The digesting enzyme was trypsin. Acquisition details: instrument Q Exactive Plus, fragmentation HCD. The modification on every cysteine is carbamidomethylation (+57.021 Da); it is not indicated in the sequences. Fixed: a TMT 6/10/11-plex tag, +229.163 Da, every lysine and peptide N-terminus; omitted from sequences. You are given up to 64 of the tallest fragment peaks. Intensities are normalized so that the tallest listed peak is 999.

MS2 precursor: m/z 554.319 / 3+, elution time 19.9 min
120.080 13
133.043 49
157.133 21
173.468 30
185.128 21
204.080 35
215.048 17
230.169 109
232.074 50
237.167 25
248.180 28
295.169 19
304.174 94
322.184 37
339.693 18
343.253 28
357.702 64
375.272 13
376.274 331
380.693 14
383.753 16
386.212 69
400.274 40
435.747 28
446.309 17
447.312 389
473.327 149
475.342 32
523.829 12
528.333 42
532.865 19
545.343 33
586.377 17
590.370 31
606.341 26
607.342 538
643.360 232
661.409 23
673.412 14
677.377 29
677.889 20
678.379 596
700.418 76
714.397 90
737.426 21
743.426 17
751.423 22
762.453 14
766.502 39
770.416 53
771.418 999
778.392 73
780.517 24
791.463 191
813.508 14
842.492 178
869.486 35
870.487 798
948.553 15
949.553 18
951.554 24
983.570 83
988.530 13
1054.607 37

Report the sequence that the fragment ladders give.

Neutral mass 1659.935 Da (precursor m/z 554.319, 3+).

y ladder (C-terminus first), start = water + proton (19.018):
y1 376.274: +357.256 = K(+229.16)
y2 447.312: +71.038 = A
y3 607.342: +160.030 = C(+57.02)
y4 678.379: +71.037 = A
y5 791.463: +113.084 = L/I
From the final y ion to the full peptide (MH+): 869.48 = an unread stretch

b ladder, starting at 1.007 for a proton, read from the N-terminus:
b2 400.274: +399.267 = a gap consistent with A + V, or G + L/I, after taking off the terminal +229.16
b3 528.333: +128.059 = Q
b4 643.360: +115.027 = D
b5 714.397: +71.037 = A
b6 771.418: +57.021 = G
b7 870.487: +99.069 = V
b8 983.570: +113.083 = L/I
b9 1054.607: +71.037 = A
Remaining mass between the last b ion and MH+ - H2O: 588.32 = an unread stretch

These steps get as far as {399.267}QDAGVLACAK, leaving the gaps open. Each L may be isoleucine.

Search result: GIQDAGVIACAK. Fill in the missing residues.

(+229.16)-GI weighs 399.268, for the gap of 399.267.
Total: 1659.938 Da calculated, 1659.935 Da from the precursor.

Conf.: 99%
Explained peaks:
* 771.418 = b6
* 870.487 = b7
* 678.379 = y4
* 607.342 = y3
* 447.312 = y2
* 376.274 = y1
* 643.360 = b4
* 791.463 = y5
* 842.492 = a7
* 230.169 = whole tag
* 304.174 = y3++
* 714.397 = b5
* 983.570 = b8
* 232.074 = int AC
* 133.043 = Imm-C(cam)
* 528.333 = b3
* 400.274 = b2
* 1054.607 = b9
* 204.080 = int AC-CO
* 157.133 = int IA-CO
* 185.128 = int IA
* 339.693 = y4++
* 743.426 = a6